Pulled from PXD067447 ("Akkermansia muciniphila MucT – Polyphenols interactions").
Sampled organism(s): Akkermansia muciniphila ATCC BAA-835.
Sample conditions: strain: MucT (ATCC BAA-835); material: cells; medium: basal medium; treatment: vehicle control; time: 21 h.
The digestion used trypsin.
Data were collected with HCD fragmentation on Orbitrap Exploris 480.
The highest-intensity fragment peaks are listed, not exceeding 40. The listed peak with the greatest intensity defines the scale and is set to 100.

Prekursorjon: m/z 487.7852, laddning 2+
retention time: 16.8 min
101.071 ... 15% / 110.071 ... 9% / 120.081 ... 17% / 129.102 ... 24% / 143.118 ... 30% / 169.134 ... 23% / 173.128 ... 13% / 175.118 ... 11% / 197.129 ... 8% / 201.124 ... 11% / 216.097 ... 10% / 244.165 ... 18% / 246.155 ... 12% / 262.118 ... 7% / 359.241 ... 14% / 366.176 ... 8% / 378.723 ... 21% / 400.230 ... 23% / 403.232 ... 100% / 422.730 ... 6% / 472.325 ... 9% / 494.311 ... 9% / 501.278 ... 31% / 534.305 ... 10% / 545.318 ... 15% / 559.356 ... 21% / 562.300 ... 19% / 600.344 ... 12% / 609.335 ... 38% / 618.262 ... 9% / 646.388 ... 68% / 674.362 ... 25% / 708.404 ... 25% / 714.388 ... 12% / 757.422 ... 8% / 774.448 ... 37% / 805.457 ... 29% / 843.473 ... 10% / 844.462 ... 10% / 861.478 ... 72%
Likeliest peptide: ISQSSLIAR - 99%
Mods: none
Elemental formula: C41H75N13O14
Precursor error: +0.2 ppm
Explained intensity: 39%
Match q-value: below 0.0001
From protein: Cytidyltransferase-related domain protein (Amuc_1591, B2ULM4)
Annotation: 101.071 imm. Q; 173.128 a2+; 175.118 y1+; 201.124 b2+; 246.155 y2+; 359.241 y3+; 378.723 y7-H2O++; 422.730 y8-NH3++; 472.325 y4+; 559.356 y5+; 646.388 y6+; 757.422 y7-NH3+; 774.448 y7+; 843.473 y8-H2O+; 861.478 y8+
Probably mixed in: GGFNVTPAGR [z=2] - 262.118 b3+; 400.230 y4+; 501.278 y5+; 600.344 y6+; 714.388 y7+